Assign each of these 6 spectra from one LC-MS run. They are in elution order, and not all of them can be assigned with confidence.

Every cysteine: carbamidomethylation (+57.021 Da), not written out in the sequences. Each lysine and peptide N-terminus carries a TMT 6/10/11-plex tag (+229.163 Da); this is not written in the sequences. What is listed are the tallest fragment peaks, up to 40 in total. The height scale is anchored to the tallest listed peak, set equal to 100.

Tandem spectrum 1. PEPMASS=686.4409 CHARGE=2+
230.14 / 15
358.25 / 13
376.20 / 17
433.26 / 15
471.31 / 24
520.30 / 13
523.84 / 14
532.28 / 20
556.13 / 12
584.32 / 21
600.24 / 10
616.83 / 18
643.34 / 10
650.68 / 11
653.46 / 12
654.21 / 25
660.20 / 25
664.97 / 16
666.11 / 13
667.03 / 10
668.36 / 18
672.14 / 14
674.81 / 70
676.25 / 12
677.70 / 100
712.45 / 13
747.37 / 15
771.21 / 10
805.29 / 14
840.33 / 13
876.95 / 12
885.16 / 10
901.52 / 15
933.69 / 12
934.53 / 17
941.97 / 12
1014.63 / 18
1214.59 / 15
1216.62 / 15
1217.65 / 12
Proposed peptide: QLIQQVGK
P(correct): 99%
Modifications: only the fixed ones; Molecular formula: C56[13C]8H112N14[15N]2O16; Error: +1.5 ppm; Cleavages seen: 7 of 7; Protein: Spatacsin (Spg11, Q3UHA3); Protein's organism: Mus musculus
Labelled peaks: 376.20 [y1] | 433.26 [y2] | 532.28 [y3] | 901.52 [y6] | 1014.63 [y7] | 471.31 [b2] | 584.32 [b3] | 712.45 [b4] | 840.33 [b5] | 643.34 [y4-NH3] | 358.25 [b1 or y1-H2O] | 677.70 [precursor-H2O 2+]

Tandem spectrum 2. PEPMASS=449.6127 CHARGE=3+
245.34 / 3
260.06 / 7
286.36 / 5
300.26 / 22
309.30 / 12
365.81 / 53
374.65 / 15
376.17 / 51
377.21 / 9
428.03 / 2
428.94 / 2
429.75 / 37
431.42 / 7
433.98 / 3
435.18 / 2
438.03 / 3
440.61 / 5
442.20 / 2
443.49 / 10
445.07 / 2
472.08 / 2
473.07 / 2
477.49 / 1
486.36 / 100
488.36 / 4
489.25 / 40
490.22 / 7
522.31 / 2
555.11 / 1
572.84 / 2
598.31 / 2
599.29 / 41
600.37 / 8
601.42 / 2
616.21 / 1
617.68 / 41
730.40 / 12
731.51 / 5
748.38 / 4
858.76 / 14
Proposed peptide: QQIMQLK
P(correct): 99%
Modifications: only the fixed ones; Molecular formula: C54[13C]8H109N13[15N]2O15S; Error: +0.4 ppm; Cleavages seen: 5 of 6
Labelled peaks: 376.17 [y1] | 489.25 [y2] | 245.34 [y2 2+] | 617.68 [y3] | 309.30 [y3 2+] | 748.38 [y4] | 374.65 [y4 2+] | 431.42 [y5 2+] | 599.29 [b3] | 730.40 [b4] | 365.81 [b4 2+] | 429.75 [b5 2+] | 300.26 [b3 2+ or y3-H2O 2+] | 486.36 [b6 2+ or b2] | 443.49 [precursor-H2O 3+] | 377.21 [y1 isotope] | 490.22 [y2 isotope] | 600.37 [b3 isotope] | 731.51 [b4 isotope]

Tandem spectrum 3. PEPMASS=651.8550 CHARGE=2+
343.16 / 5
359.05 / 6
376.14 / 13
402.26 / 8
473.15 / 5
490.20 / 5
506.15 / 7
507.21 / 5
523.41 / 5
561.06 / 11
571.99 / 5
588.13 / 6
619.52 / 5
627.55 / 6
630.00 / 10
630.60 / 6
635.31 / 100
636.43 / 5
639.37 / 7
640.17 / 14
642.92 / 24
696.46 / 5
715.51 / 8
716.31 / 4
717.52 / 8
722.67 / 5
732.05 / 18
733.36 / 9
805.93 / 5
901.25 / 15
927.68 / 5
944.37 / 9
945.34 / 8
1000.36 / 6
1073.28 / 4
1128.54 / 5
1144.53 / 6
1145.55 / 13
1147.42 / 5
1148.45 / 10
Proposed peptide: ENLWEVAGR
P(correct): 98%
Modifications: only the fixed ones; Molecular formula: C55[13C]4H92N15[15N]O17; Error: +1.8 ppm; Cleavages seen: 5 of 8; Protein: Junctional cadherin 5-associated protein (Jcad, Q5DTX6); Protein's organism: Mus musculus
Labelled peaks: 402.26 [y4] | 944.37 [y8] | 359.05 [b1] | 473.15 [b2] | 901.25 [b5] | 1000.36 [b6] | 1128.54 [b8] | 642.92 [precursor-H2O 2+]

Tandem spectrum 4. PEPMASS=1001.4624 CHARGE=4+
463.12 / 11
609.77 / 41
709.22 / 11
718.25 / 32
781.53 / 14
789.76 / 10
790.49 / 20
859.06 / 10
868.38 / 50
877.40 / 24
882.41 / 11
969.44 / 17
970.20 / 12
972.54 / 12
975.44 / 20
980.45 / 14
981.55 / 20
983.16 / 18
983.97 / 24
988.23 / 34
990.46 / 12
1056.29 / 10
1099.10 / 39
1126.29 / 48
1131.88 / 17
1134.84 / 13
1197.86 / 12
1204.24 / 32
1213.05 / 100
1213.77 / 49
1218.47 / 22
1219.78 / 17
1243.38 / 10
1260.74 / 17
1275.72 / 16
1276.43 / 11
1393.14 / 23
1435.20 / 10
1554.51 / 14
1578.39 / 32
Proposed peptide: TNDSTEQNVSDGTPMPDSYPTTPSSTDAPTSESK
P(correct): 60%
Labelled peaks: 463.12 [y2] | 718.25 [y12 2+] | 868.38 [y15 2+] | 1099.10 [y19 2+] | 1213.05 [y21 2+] | 1393.14 [y25 2+] | 1218.47 [b9] | 609.77 [b9 2+] | 1578.39 [b13] | 1134.84 [b19 2+] | 983.97 [y17-H2O 2+] | 1126.29 [b19-H2O 2+] | 1275.72 [b22-H2O 2+] | 877.40 [y6 or b6] | 1554.51 [b28-H2O 2+ or y28-H2O 2+]

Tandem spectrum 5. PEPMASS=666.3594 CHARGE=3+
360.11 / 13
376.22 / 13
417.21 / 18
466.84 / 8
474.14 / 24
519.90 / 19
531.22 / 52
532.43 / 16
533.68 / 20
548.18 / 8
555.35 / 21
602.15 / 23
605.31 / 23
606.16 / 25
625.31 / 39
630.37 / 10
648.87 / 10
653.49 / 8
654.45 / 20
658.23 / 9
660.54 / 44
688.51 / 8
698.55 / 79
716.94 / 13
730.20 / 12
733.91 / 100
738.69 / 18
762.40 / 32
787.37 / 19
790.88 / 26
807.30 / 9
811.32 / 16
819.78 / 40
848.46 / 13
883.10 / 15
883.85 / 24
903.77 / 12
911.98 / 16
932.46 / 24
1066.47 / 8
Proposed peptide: GPDLALLEATGGAAGGGGAGR
P(correct): 90%
Modifications: only the fixed ones; Molecular formula: C81[13C]4H142N25[15N]O29; Error: +1.2 ppm; Cleavages seen: 10 of 20; Protein: BTB/POZ domain-containing adapter for CUL3-mediated RhoA degradation protein 1 (Kctd13, Q8BGV7); Protein's organism: Mus musculus
Labelled peaks: 360.11 [y4] | 417.21 [y5] | 474.14 [y6] | 531.22 [y7] | 602.15 [y8] | 730.20 [y10] | 787.37 [y11] | 658.23 [y16 2+] | 807.30 [y19 2+] | 606.16 [b10 2+] | 698.55 [b13 2+] | 733.91 [b14 2+] | 762.40 [b15 2+] | 790.88 [b16 2+] | 819.78 [b17 2+] | 911.98 [b20 2+] | 648.87 [y16-H2O 2+] | 625.31 [b11-H2O 2+] | 660.54 [precursor-H2O 3+]

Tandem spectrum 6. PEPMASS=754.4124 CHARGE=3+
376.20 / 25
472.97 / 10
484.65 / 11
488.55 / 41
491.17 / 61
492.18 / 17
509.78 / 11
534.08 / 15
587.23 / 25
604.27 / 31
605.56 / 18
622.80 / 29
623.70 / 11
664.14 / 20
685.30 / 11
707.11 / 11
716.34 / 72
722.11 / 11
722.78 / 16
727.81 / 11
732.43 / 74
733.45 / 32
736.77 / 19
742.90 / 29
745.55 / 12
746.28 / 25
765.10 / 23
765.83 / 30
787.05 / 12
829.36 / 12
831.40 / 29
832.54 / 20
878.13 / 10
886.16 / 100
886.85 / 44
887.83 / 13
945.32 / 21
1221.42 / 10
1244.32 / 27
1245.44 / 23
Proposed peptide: AVGEVTNSEGAWVQLDK
P(correct): 90%
Modifications: only the fixed ones; Molecular formula: C94[13C]8H163N23[15N]2O32; Error: +2.1 ppm; Cleavages seen: 7 of 16; Protein: E3 ubiquitin-protein ligase MYCBP2 (Mycbp2, Q7TPH6); Protein's organism: Mus musculus
Labelled peaks: 376.20 [y1] | 491.17 [y2] | 604.27 [y3] | 732.43 [y4] | 831.40 [y5] | 685.30 [b5] | 622.80 [b11 2+] | 716.34 [b12 2+] | 765.83 [b13 2+] | 886.16 [b15 2+] | 587.23 [b10 2+ or y3-NH3] | 829.36 [b14 2+ or y13-H2O 2+] | 492.18 [y2 isotope] | 733.45 [y4 isotope] | 832.54 [y5 isotope]

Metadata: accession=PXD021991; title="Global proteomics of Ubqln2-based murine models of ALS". Species listed for the study: Homo sapiens and Mus musculus. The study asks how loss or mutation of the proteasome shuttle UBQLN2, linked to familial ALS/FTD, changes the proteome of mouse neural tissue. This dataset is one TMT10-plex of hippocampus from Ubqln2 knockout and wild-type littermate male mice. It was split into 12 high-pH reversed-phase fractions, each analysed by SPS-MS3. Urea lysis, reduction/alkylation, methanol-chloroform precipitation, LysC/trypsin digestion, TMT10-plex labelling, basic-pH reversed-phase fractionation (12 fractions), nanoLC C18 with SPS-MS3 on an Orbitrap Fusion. Sample conditions: material: hippocampus; tmt channels: Ubqln2 knockout and wild type littermates mixed; method: TMT10-plex SPS-MS3, Orbitrap Fusion; fraction: 4. Proteins were subjected to digestion with trypsin. Method used for fragmentation: CID. Expect fragment mass errors of up to 0.5 m/z.